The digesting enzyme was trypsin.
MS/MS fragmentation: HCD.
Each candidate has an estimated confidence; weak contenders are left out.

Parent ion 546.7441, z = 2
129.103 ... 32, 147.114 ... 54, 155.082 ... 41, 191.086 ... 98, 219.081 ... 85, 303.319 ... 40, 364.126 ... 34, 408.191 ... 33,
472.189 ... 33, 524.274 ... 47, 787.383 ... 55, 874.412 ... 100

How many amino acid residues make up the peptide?
It has 9 residues.

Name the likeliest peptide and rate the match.
  M[Oxidation]ASLEHC[Carbamidomethyl]TK [very high, 99%]

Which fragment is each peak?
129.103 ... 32 y1-H2O, 147.114 ... 54 y1, 155.082 ... 41 b2-CH4SO, 191.086 ... 98 a2, 219.081 ... 85 b2, 303.319 ... 40 ?, 364.126 ... 34 ?, 408.191 ... 33 y3,
472.189 ... 33 ?, 524.274 ... 47 ?, 787.383 ... 55 y6, 874.412 ... 100 y7

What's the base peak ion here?
The peak at m/z 874.412 is y7: the last 7 residues (SLEHCTK), charge 1+.

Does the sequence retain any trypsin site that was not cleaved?
There are none.

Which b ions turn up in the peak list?
b2.

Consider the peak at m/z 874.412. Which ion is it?
The peak at m/z 874.412 belongs to y7, i.e. the last 7 residues (SLEHCTK), charge 1+.